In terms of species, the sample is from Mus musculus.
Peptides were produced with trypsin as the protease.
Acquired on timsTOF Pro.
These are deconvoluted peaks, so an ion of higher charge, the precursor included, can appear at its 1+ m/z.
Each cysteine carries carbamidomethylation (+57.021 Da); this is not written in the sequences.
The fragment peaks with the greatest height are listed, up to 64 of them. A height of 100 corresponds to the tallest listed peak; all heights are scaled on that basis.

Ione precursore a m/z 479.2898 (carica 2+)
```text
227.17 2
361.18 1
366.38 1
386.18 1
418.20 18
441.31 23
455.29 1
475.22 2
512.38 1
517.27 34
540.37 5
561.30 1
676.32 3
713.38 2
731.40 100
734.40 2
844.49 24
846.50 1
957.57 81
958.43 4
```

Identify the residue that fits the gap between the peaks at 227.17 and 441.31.
A difference of 214.14 is observed; it matches lysine (K) with hydroxyisobutyrylation, residue mass 214.13.

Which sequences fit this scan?
#1 IIK(hib)VGGER [0.90]

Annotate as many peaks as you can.
361.18 is y3+ | 418.20 is y4+ | 517.27 is y5+ | 731.40 is y6+ | 844.49 is y7+ | 227.17 is b2+ | 441.31 is b3+ | 540.37 is b4+ | 713.38 is y6-H2O+ | 512.38 is a4+ | 957.57 is p+

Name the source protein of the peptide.
Actin-related protein 2 (Actr2, P61161), residues 251 to 258.

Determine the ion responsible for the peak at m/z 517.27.
The identity of the m/z 517.27 peak is y5+: the last 5 residues (VGGER), charge 1+.

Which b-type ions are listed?
b2, b3 and b4.

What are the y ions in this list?
y3, y4, y5, y6 and y7.